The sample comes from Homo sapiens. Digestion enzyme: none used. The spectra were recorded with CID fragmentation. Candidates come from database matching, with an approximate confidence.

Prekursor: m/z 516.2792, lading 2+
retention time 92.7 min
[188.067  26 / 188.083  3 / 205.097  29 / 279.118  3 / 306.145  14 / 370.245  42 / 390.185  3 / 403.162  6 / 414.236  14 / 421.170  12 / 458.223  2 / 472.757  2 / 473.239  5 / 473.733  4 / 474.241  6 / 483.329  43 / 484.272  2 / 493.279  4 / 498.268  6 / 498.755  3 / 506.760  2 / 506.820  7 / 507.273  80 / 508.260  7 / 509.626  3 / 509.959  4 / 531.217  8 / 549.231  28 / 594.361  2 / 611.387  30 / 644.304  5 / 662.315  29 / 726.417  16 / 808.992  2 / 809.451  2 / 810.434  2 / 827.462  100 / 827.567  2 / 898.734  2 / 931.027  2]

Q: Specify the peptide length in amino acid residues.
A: 9 residues long.

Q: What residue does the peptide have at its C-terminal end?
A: Tryptophan, W.

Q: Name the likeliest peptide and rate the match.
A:
1) KAGIIQDTW [99%]

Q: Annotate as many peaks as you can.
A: y1+ (205.097); y2+ (306.145); y3+ (421.170); y4+ (549.231); y5+ (662.315); b4+ (370.245); b5+ (483.329); b6+ (611.387); b7+ (726.417); b8+ (827.462); b8++ (414.236); y3-H2O+ (403.162); y4-H2O+ (531.217); y5-H2O+ (644.304); b6-NH3+ (594.361); b8-H2O+ (809.451); b8-NH3+ (810.434); precursor-H2O++ (507.273); int. IQDT (458.223)

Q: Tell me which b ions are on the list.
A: b4, b5, b6, b7 and b8.